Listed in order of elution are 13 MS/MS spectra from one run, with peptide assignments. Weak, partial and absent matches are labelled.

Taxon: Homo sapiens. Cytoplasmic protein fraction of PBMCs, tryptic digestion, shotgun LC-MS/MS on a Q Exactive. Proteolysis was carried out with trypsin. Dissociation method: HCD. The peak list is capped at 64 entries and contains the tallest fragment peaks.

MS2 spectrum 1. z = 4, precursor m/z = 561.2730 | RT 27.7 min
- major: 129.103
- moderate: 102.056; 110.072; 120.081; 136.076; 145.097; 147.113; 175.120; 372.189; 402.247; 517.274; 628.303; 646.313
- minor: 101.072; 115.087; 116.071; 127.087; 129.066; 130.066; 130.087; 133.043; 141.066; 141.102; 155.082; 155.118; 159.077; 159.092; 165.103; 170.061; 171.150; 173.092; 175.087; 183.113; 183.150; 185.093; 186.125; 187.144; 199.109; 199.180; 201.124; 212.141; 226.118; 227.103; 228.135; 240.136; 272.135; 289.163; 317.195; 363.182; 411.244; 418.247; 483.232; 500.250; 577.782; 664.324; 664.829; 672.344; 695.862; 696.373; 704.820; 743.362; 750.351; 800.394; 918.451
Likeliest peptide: KFQGIKHEC[Carbamidomethyl]QAN[Deamidated]GPEDLNR
ID confidence: 50%
Other possibilities: KFQGIKHEC[Carbamidomethyl]Q[Deamidated]ANGPEDLNR (20%); KFQ[Deamidated]GIKHEC[Carbamidomethyl]QANGPEDLNR (20%)
Taxon: Homo sapiens
Fragment assignments for the leading candidate:
- immonium Q, 101.07
- immonium E, 102.06
- immonium H, 110.07
- immonium F, 120.08
- immonium C(cam), 133.04
- y1, 175.12
- y2-NH3, 272.14
- y2, 289.16
- y6-H2O^2+, 363.18
- y6^2+, 372.19
- y3, 402.25
- b7-H2O^2+, 411.24
- y4-NH3, 500.25
- y4, 517.27
- y5-H2O, 628.30
- y5, 646.31
- b11^2+, 664.32
- b11^2+ M+1, 664.83
- y6, 743.36
- b13^2+, 750.35
- y7, 800.39

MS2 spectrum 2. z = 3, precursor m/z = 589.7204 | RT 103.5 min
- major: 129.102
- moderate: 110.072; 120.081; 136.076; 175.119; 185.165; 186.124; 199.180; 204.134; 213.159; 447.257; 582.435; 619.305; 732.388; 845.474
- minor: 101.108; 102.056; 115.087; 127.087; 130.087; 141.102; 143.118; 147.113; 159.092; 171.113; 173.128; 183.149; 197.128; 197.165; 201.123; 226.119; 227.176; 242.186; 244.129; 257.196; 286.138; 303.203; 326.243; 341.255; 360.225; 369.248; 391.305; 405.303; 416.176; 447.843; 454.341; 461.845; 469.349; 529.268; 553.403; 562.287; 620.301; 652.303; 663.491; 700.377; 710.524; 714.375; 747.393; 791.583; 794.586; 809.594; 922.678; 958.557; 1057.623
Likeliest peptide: KKVLLKVIILGDSGVGK
ID confidence: 99%
Intensity explained: 70%
Cleavages seen: 14 of 16
Taxon: Homo sapiens
Residues the ladder does not order: V3-L4
Fragment assignments:
- a1, 101.11
- b2^2+, 129.10
- y1-NH3, 130.09
- internal LG-CO, 143.12
- y1, 147.11
- internal LG, 171.11
- internal VL-CO, 185.17
- y2-H2O, 186.12
- internal LL-CO, 199.18
- y2, 204.13
- internal VL, 213.16
- internal SGV-H2O, 226.12
- internal LL, 227.18
- internal LK, 242.19
- internal SGV, 244.13
- b2, 257.20
- internal LGD, 286.14
- y3, 303.20
- internal VLL, 326.24
- internal KVL, 341.26
- y4, 360.23
- b7^2+, 405.30
- y5, 447.26
- internal KVLL, 454.34
- b8^2+, 461.85
- b4, 469.35
- y6, 562.29
- b5, 582.44
- y7, 619.31
- b6, 710.52
- y8-H2O, 714.38
- y8, 732.39
- b7-H2O, 791.58
- b7, 809.59
- y9, 845.47
- b8, 922.68
- y10, 958.56
- y11, 1057.62

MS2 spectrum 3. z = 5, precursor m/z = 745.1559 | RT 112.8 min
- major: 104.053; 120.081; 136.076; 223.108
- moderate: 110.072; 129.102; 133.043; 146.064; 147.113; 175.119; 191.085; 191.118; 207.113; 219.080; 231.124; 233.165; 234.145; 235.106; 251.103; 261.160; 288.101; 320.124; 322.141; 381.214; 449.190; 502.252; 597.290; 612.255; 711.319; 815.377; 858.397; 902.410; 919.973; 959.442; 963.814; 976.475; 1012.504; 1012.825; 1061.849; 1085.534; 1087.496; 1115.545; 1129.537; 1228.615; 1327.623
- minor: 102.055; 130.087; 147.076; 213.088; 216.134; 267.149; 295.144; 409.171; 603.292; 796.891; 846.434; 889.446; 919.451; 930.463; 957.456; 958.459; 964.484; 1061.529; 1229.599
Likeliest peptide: MSSYAFFVQTC[Carbamidomethyl]REEHKKKHPDASVNFSEFSK
ID confidence: 90%
Intensity explained: 62%
Cleavages seen: 14 of 30
Taxon: Homo sapiens
Residues the ladder does not order: M1-S2, S3-A5, F7-V8, Q9-K17, P20-D21, A22-S23, N25-F26, S27-E28
Fragment assignments:
- immonium E, 102.06
- immonium M, 104.05
- immonium H, 110.07
- immonium F, 120.08
- y1-H2O, 129.10
- y1-NH3, 130.09
- immonium C(cam), 133.04
- immonium Y, 136.08
- y1, 147.11
- a2, 191.09
- internal YA-CO, 207.11
- internal PD, 213.09
- y2-H2O, 216.13
- b2, 219.08
- internal SY-CO, 223.11
- y2, 234.15
- internal YA, 235.11
- internal SY, 251.10
- internal FF-CO, 267.15
- b3-H2O, 288.10
- internal FF, 295.14
- internal SYA, 322.14
- y3, 381.21
- internal SSYA, 409.17
- y5, 597.29
- y14^2+, 796.89
- y7, 858.40
- y23^3+, 930.46
- y8, 957.46
- y8 M+1, 958.46
- y25^3+, 1012.50
- y26^3+, 1061.53
- y10, 1115.55
- b18^2+, 1129.54
- y12, 1327.62

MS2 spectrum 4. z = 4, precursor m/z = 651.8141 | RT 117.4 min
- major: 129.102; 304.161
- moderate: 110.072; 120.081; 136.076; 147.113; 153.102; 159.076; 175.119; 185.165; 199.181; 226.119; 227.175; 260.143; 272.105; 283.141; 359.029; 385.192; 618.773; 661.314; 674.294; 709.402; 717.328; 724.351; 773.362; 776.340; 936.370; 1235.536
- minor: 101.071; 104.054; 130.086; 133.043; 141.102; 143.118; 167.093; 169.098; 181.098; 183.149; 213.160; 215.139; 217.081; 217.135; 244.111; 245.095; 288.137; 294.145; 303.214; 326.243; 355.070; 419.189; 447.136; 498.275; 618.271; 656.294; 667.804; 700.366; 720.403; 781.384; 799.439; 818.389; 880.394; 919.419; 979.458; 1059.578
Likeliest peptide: [Carbamyl]-VKDTDDVPMILVGNKC[Carbamidomethyl]DLEDER
ID confidence: 90%
Intensity explained: 25%
Cleavages seen: 9 of 21
Residues the ladder does not order: V1-I10, G13-K15, L18-E19
Fragment assignments:
- immonium M, 104.05
- immonium C(cam), 133.04
- y1, 175.12
- y2, 304.16
- internal ILV, 326.24
- y3, 419.19
- internal DTDD, 447.14
- y10^2+, 618.27
- y10^2+ M+1, 618.77
- y5, 661.31
- y11^2+, 667.80
- y12^2+, 724.35
- y6, 776.34
- y7, 936.37
- y10, 1235.54

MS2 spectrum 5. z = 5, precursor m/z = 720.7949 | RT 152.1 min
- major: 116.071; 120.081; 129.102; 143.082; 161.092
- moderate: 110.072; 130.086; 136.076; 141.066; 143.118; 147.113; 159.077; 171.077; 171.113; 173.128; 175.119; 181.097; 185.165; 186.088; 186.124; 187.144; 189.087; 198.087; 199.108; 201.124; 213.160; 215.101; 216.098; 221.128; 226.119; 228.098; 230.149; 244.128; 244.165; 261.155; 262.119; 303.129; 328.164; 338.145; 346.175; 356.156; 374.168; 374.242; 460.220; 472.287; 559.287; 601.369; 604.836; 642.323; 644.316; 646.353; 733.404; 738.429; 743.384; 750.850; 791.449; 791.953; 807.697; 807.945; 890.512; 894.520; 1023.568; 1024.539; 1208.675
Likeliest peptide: STGGAPTFNVTVTKTDKTLVLLM[Oxidation]GKEGVHGGLINK
ID confidence: 90%
Intensity explained: 54%
Cleavages seen: 13 of 34
Taxon: Homo sapiens
Residues the ladder does not order: S1-T2, P6-V20, L21-M23, G24-K25, G27-V28
Fragment assignments:
- immonium H, 110.07
- immonium F, 120.08
- y1-H2O, 129.10
- y1-NH3, 130.09
- y1, 147.11
- a2, 161.09
- b2-H2O, 171.08
- internal GGA, 186.09
- b2, 189.09
- internal TGG-H2O, 198.09
- internal TGG, 216.10
- internal GAP, 226.12
- b3-H2O, 228.10
- y2-NH3, 244.13
- y4^2+, 244.17
- y2, 261.16
- b4, 303.13
- a5, 346.18
- b5-H2O, 356.16
- b5, 374.17
- y3, 374.24
- internal PTFN, 460.22
- internal PTFNV, 559.29
- y6, 601.37
- y12^2+, 604.84
- y7, 738.43
- y15^2+, 791.45
- y15^2+ M+1, 791.95
- y9, 894.52
- y10, 1023.57
- y12, 1208.68

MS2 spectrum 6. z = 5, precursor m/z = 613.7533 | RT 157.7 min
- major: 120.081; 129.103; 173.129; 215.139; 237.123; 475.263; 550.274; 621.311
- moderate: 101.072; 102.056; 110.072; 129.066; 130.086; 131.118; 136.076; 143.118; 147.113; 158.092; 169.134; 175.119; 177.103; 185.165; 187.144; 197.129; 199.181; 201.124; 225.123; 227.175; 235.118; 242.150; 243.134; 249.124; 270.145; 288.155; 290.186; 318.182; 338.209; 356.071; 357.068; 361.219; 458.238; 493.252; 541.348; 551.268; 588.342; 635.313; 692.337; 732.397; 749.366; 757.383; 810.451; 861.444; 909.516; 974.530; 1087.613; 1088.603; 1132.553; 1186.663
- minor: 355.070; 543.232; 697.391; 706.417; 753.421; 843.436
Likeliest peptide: ELLLQPVTISRNEKEKVLIEGSINSVR
ID confidence: 90%
Intensity explained: 26%
Cleavages seen: 9 of 26
Taxon: Homo sapiens
Residues the ladder does not order: E1-L2, L3-V17, G21-S22, S25-V26
Fragment assignments:
- immonium Q, 101.07
- a1, 102.06
- y1-NH3, 158.09
- y1, 175.12
- a2, 215.14
- b2-H2O, 225.12
- b2, 243.13
- b3-H2O, 338.21
- y3, 361.22
- y4-NH3, 458.24
- y4, 475.26
- y5, 588.34
- y7, 732.40
- y8-H2O, 843.44
- y8, 861.44
- y9, 974.53
- y10, 1087.61

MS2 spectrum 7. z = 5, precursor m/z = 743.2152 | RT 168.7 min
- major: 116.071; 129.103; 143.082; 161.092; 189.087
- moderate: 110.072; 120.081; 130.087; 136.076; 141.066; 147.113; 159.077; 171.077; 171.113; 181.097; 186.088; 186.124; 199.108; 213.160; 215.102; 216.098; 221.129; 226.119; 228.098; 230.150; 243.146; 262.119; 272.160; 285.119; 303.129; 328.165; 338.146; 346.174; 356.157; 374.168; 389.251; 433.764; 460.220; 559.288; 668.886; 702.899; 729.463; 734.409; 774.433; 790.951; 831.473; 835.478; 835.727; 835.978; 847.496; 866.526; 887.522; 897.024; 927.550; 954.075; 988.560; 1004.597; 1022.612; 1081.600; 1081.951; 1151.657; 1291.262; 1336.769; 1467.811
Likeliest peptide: STGGAPTFNVTVTKTDKTLVLLMGKEGVHGGLINKK
ID confidence: 90%
Intensity explained: 70%
Cleavages seen: 15 of 35
Taxon: Homo sapiens
Residues the ladder does not order: S1-T2, P6-V10, T11-L19, G24-K25, G27-V28, G30-I33, N34-K35
Fragment assignments:
- immonium H, 110.07
- immonium F, 120.08
- y1-H2O, 129.10
- y1-NH3, 130.09
- internal TG-H2O, 141.07
- y1, 147.11
- internal TG, 159.08
- a2, 161.09
- b2-H2O, 171.08
- internal GL, 171.11
- internal PT-H2O, 181.10
- internal GGA, 186.09
- internal GK, 186.12
- b2, 189.09
- internal PT, 199.11
- internal LV, 213.16
- internal TGG, 216.10
- internal GAP, 226.12
- b3-H2O, 228.10
- internal TK, 230.15
- internal NK, 243.15
- internal FN, 262.12
- b4-H2O, 285.12
- b4, 303.13
- a5, 346.17
- b5-H2O, 356.16
- b5, 374.17
- y3, 389.25
- y8^2+, 433.76
- internal PTFN, 460.22
- internal PTFNV, 559.29
- y13^2+, 668.89
- y7, 729.46
- y14^2+, 734.41
- y15^2+, 790.95
- y16^2+, 847.50
- y8, 866.53
- y17^2+, 897.02
- y26^3+, 927.55
- y10, 1022.61
- y11, 1151.66
- y13, 1336.77
- y14, 1467.81

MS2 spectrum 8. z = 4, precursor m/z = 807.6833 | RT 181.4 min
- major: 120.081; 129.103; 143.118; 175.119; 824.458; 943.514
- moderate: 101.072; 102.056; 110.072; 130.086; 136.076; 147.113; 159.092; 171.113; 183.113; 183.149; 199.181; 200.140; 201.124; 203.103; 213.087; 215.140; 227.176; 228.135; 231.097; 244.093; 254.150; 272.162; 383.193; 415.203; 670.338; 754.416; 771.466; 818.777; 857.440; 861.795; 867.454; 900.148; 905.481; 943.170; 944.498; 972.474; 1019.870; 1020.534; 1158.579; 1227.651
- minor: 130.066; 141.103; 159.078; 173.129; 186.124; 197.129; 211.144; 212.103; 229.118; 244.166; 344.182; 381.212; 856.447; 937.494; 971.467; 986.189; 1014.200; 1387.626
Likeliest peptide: AVTELNEPLSNEDRNLLSVAYKNVVGARR
ID confidence: 90%
Intensity explained: 40%
Cleavages seen: 9 of 28
Taxon: Homo sapiens
Residues the ladder does not order: A1-V2, P8-L9, S10-K22, N23-R28
Fragment assignments:
- immonium E, 102.06
- immonium Y, 136.08
- a2, 143.12
- b2, 171.11
- y1, 175.12
- internal VGA, 228.14
- a3, 244.17
- b3-H2O, 254.15
- b3, 272.16
- internal TEL, 344.18
- b4-H2O, 383.19
- y20^3+, 754.42
- y7, 771.47
- y22^3+, 824.46
- y23^3+, 867.45
- y24^3+, 905.48
- y25^3+, 943.17
- y26^3+, 986.19
- y27^3+, 1019.87
- y22-NH3^2+, 1227.65

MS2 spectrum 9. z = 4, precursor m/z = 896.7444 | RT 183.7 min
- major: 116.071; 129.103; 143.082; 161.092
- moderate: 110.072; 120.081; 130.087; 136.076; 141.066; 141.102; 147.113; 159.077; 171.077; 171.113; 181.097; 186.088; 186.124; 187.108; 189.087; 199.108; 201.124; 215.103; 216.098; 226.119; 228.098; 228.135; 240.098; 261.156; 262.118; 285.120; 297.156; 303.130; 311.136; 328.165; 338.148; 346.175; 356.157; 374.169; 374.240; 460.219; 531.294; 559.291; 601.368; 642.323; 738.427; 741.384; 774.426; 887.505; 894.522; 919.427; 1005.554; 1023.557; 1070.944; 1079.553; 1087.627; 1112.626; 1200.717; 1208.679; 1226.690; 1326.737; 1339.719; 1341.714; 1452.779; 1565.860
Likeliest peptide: STGGAPTFNVTVTKTDKTLVLLMGKEGVHGGLINK
ID confidence: 90%
Intensity explained: 70%
Cleavages seen: 13 of 34
Taxon: Homo sapiens
Residues the ladder does not order: S1-T2, P6-V12, T13-L22, G24-K25, G27-V28, G30-L32
Fragment assignments:
- immonium H, 110.07
- immonium F, 120.08
- y1-H2O, 129.10
- y1-NH3, 130.09
- internal TG-H2O, 141.07
- y1, 147.11
- internal TG, 159.08
- a2, 161.09
- b2-H2O, 171.08
- internal GL, 171.11
- internal PT-H2O, 181.10
- internal GGA, 186.09
- internal GK, 186.12
- b2, 189.09
- internal PT, 199.11
- internal VT, 201.12
- internal TGG, 216.10
- internal GAP, 226.12
- b3-H2O, 228.10
- internal IN, 228.14
- y2, 261.16
- internal FN, 262.12
- b4-H2O, 285.12
- b4, 303.13
- a5, 346.18
- b5-H2O, 356.16
- b5, 374.17
- y3, 374.24
- internal PTFN, 460.22
- internal PTFNV, 559.29
- y6, 601.37
- y7, 738.43
- y9, 894.52
- y10-H2O, 1005.55
- y10, 1023.56
- y30^3+, 1070.94
- y12, 1208.68
- y23^2+, 1226.69
- y13, 1339.72

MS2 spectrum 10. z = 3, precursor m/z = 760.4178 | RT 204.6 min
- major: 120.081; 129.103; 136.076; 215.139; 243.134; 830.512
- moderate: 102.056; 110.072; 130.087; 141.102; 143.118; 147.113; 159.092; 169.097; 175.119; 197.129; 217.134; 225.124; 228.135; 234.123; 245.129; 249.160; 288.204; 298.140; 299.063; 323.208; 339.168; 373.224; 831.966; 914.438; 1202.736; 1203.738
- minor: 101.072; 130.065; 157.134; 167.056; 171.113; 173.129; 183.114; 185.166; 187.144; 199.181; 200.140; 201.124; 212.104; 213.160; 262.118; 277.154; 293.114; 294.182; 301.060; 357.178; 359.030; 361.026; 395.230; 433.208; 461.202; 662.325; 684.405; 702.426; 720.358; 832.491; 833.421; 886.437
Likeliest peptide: IEINFPAEYPFKPPKITFK
ID confidence: 90%
Intensity explained: 60%
Cleavages seen: 7 of 18
Taxon: Homo sapiens
Residues the ladder does not order: I1-E2, I3-F5, P6-Y9, P10-K12, P13-I16
Fragment assignments:
- immonium E, 102.06
- immonium F, 120.08
- y1-H2O, 129.10
- y1-NH3, 130.09
- immonium Y, 136.08
- y1, 147.11
- a2, 215.14
- b2-H2O, 225.12
- b2, 243.13
- y2-NH3, 277.15
- y2, 294.18
- internal PAE, 298.14
- internal KPP, 323.21
- internal EIN-H2O, 339.17
- internal EIN, 357.18
- internal PFK, 373.22
- y3, 395.23
- internal PAEY, 461.20
- internal PPKITF, 684.41
- y7, 830.51
- y14^2+, 831.97
- y10, 1202.74
- y10 M+1, 1203.74

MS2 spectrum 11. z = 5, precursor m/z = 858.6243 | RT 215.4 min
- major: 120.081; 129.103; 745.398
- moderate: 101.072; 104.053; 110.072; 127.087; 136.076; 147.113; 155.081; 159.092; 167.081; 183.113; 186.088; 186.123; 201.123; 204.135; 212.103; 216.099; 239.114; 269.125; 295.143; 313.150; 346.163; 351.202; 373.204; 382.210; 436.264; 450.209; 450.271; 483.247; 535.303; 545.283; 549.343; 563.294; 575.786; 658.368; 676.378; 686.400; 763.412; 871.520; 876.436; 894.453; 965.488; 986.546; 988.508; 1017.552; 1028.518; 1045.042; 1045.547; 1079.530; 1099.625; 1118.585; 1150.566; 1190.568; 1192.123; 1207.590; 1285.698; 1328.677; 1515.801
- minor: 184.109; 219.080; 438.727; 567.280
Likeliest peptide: HTGPGILSMANAGPNTN[Deamidated]GSQFFIC[Carbamidomethyl]TAKTEWLDGKHVVFGK
ID confidence: 65%
Other possibilities: HTGPGILSMANAGPNTNGSQ[Deamidated]FFIC[Carbamidomethyl]TAKTEWLDGKHVVFGK (25%); HTGPGILSMANAGPN[Deamidated]TNGSQFFIC[Carbamidomethyl]TAKTEWLDGKHVVFGK (10%)
Taxon: Homo sapiens
Fragment assignments for the leading candidate:
- immonium Q, 101.07
- immonium M, 104.05
- immonium H, 110.07
- immonium F, 120.08
- internal GP-CO, 127.09
- y1-H2O, 129.10
- y1, 147.11
- internal GP, 155.08
- immonium W, 159.09
- internal LS-H2O, 183.11
- internal PN-CO, 184.11
- internal AN, 186.09
- y2-H2O, 186.12
- internal LS, 201.12
- y2, 204.14
- internal PN, 212.10
- internal NT, 216.10
- internal SM, 219.08
- b2, 239.11
- internal GPN, 269.13
- internal FF, 295.14
- internal PNT, 313.15
- y3, 351.20
- b8-H2O^2+, 373.20
- b8^2+, 382.21
- y8^2+, 436.26
- b9-H2O^2+, 438.73
- b5, 450.21
- y4, 450.27
- b10^2+, 483.25
- a6, 535.30
- b6-H2O, 545.28
- y5, 549.34
- b6, 563.29
- b12-NH3^2+, 567.28
- b12^2+, 575.79
- b7-H2O, 658.37
- b7, 676.38
- y6, 686.40
- b8-H2O, 745.40
- b8, 763.41
- y8, 871.52
- b9-H2O, 876.44
- b9, 894.45
- b10, 965.49
- y9, 986.55
- y17^2+, 988.51
- y18^2+, 1045.04
- y18^2+ M+1, 1045.55
- b11, 1079.53
- y10, 1099.63
- y19^2+, 1118.59
- b12, 1150.57
- b13-NH3, 1190.57
- y20^2+, 1192.12
- b13, 1207.59
- y11, 1285.70
- y13, 1515.80

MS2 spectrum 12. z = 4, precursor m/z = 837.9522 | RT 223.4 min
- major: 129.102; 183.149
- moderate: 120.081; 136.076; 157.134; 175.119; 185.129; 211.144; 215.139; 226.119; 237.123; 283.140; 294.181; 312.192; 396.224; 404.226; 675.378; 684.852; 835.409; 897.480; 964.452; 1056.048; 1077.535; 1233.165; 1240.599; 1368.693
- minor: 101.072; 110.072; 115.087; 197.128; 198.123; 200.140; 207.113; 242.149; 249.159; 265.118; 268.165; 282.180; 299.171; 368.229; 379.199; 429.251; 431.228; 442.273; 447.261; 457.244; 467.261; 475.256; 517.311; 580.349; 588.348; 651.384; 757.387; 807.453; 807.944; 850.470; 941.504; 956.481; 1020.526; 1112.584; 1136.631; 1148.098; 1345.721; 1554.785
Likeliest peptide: LAPITYPQGLALAKEIDSVKYLEC[Carbamidomethyl]SALTQR
ID confidence: 99%
Intensity explained: 80%
Cleavages seen: 21 of 29
Taxon: Homo sapiens
Residues the ladder does not order: L1-A2, I4-Y6, P7-Q8, E15-D17, S18-V19, T28-Q29
Fragment assignments:
- immonium Q, 101.07
- immonium Y, 136.08
- a2, 157.13
- y1, 175.12
- internal PI-CO, 183.15
- b2, 185.13
- internal IT-H2O, 197.13
- internal PQ-CO, 198.12
- internal AK, 200.14
- internal PI, 211.14
- internal IT, 215.14
- internal PQ, 226.12
- internal TY-CO, 237.12
- internal GLA, 242.15
- internal TY, 265.12
- b3, 282.18
- internal PQG, 283.14
- internal PIT-H2O, 294.18
- internal QGL, 299.17
- internal PIT, 312.19
- internal PQGL, 396.22
- y3, 404.23
- internal PQGLA, 467.26
- internal PITY, 475.26
- y4, 517.31
- internal PQGLAL, 580.35
- y5, 588.35
- y6, 675.38
- y11^2+, 684.85
- y7, 835.41
- y24^3+, 897.48
- b9, 941.50
- y16^2+, 956.48
- y8, 964.45
- y17^2+, 1020.53
- y18^2+, 1056.05
- y9, 1077.54
- y19^2+, 1112.58
- b21^2+, 1136.63
- y20^2+, 1148.10
- y22^2+, 1233.17
- y10, 1240.60
- y24^2+, 1345.72
- y11, 1368.69
- y13, 1554.79

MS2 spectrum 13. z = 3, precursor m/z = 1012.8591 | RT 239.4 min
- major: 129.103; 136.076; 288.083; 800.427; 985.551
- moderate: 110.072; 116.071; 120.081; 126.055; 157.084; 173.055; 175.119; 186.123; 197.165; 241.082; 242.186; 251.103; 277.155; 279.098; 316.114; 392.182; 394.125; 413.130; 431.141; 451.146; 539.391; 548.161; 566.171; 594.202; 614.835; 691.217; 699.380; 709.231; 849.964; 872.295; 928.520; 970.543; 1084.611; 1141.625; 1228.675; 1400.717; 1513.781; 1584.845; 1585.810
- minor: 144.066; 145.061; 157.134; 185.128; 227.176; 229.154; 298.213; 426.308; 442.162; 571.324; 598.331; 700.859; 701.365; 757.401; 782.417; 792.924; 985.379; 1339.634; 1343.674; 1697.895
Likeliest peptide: [Acetyl]-TDGDYDYLIKLLALGDSGVGKTTFLYR
ID confidence: 99%
Intensity explained: 79%
Cleavages seen: 21 of 26
Taxon: Homo sapiens
Residues the ladder does not order: D2-G3, I9-L11, F24-Y26
Fragment assignments:
- a1, 116.07
- immonium F, 120.08
- immonium Y, 136.08
- b1, 144.07
- internal SG, 145.06
- internal LA-CO, 157.13
- internal DG, 173.06
- y1, 175.12
- internal LA, 185.13
- internal GK, 186.12
- internal LI, 227.18
- b2-H2O, 241.08
- internal IK, 242.19
- internal DY-CO, 251.10
- internal YL, 277.16
- internal DY, 279.10
- internal DGD, 288.08
- internal LLA, 298.21
- b3, 316.11
- internal DYL, 392.18
- internal DYD, 394.13
- b4-H2O, 413.13
- internal KLLA, 426.31
- b4, 431.14
- internal YDY, 442.16
- internal DGDY, 451.15
- y10^2+, 571.32
- b5, 594.20
- y4, 598.33
- y11^2+, 614.84
- b6-H2O, 691.22
- y5, 699.38
- y13^2+, 700.86
- y13^2+ M+1, 701.37
- b6, 709.23
- y14^2+, 757.40
- y6-H2O, 782.42
- y15^2+, 792.92
- y6, 800.43
- b7, 872.30
- y7, 928.52
- b8, 985.38
- y8, 985.55
- y9, 1084.61
- y10, 1141.63
- y11, 1228.68
- b11, 1339.63
- y12, 1343.67
- y13, 1400.72
- y14, 1513.78
- y15, 1584.85
- y16, 1697.90